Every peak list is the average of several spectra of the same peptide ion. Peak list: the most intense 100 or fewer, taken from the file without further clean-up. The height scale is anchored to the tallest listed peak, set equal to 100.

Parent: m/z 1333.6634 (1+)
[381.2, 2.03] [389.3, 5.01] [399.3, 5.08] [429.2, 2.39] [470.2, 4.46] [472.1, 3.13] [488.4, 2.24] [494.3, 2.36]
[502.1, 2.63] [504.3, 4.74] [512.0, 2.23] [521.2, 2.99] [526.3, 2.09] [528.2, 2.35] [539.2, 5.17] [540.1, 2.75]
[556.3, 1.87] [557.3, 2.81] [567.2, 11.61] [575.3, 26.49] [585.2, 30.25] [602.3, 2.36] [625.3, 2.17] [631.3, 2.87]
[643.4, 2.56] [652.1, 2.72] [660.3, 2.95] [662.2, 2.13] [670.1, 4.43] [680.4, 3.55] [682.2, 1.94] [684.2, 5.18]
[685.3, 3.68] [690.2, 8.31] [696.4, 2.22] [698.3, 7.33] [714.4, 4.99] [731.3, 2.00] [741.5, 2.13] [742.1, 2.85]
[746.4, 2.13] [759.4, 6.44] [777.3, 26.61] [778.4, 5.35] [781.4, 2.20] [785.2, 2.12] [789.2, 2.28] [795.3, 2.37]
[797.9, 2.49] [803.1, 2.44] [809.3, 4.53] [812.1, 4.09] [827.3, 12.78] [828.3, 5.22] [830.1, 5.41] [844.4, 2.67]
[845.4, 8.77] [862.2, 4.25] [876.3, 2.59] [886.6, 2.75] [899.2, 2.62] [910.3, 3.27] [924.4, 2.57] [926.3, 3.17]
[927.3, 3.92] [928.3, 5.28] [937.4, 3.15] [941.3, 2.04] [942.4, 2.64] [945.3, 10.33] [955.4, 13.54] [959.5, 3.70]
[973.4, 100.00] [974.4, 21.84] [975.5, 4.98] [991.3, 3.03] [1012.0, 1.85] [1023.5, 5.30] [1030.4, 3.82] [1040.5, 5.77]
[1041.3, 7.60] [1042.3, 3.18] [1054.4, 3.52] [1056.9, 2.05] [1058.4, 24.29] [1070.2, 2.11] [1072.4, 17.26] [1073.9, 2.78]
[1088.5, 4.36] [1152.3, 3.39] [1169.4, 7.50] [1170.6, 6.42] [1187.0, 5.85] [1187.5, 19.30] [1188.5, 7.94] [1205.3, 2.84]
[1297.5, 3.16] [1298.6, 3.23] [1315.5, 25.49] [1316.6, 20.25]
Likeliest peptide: FNVPVSDADIEK
Confidence: confident
PTMs: none; Elemental formula: C59H92N14O21; Monoisotopic mass: 1332.6561 Da; Intensity explained: 46%; Protein: Pyruvate dehydrogenase E1 component (aceE, P0AFG8); Location: 425-436; Order not fixed by the main ion series: F1-N2, P4-V5, A8-D9
Peak identities:
973.4  y9+
777.3  y7+
575.3  y5+
1315.5  precursor-H2O+
1058.4  b10+
974.4  y9+ M+1
1187.5  b11+
1072.4  y10+
955.4  y9-H2O+
945.3  b9+
690.2  y6+
1188.5  b11+ M+1
778.4  y7+ M+1

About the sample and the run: The sample was sourced from Escherichia coli. Spectra were acquired by CID fragmentation. Expect fragment mass errors of up to 0.5 m/z.